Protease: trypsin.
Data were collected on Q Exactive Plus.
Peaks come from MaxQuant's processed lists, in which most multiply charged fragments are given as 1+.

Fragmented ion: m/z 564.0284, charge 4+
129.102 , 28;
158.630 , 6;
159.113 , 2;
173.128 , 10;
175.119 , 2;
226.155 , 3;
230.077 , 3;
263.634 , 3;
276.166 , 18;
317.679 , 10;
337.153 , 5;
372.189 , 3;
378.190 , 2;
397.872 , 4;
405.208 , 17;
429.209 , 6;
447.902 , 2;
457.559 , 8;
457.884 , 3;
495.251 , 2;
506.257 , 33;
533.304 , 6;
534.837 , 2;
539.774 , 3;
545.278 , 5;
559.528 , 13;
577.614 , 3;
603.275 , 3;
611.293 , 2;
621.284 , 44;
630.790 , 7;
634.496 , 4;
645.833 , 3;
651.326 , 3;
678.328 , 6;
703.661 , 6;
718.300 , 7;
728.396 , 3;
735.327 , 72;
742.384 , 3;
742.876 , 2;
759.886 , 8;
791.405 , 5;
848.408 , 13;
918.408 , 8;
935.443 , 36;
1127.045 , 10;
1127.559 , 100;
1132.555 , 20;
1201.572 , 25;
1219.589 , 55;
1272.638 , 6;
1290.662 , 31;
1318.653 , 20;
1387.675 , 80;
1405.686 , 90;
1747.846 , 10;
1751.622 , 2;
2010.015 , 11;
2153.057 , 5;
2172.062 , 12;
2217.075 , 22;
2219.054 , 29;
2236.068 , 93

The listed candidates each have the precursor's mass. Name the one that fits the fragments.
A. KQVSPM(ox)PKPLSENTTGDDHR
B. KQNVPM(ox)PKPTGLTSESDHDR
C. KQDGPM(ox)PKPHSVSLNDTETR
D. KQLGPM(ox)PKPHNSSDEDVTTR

C, KQDGPM(ox)PKPHSVSLNDTETR.

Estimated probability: 95%
Fragment assignments: y1+ 175.119, int(PK) 226.155, int(ND) 230.077, b5++ 263.634, y2+ 276.166, b6++ 337.153, b3+ 372.189, b10+++ 378.190, y3+ 405.208, b4+ 429.209, y13+++ 495.251, y4+ 506.257, precursor-H2O++++ 559.528, y5-H2O+ 603.275, y5+ 621.284, b12-NH3++ 651.326, y12++ 678.328, y6-NH3+ 718.300, y6+ 735.327, y13++ 742.384, b14++ 759.886, y7+ 848.408, y8-NH3+ 918.408, y8+ 935.443, precursor++ 1127.045, b10+ 1132.555, b11-H2O+ 1201.572, b11+ 1219.589, a12+ 1290.662, b12+ 1318.653, b13-H2O+ 1387.675, b13+ 1405.686, b16+ 1747.846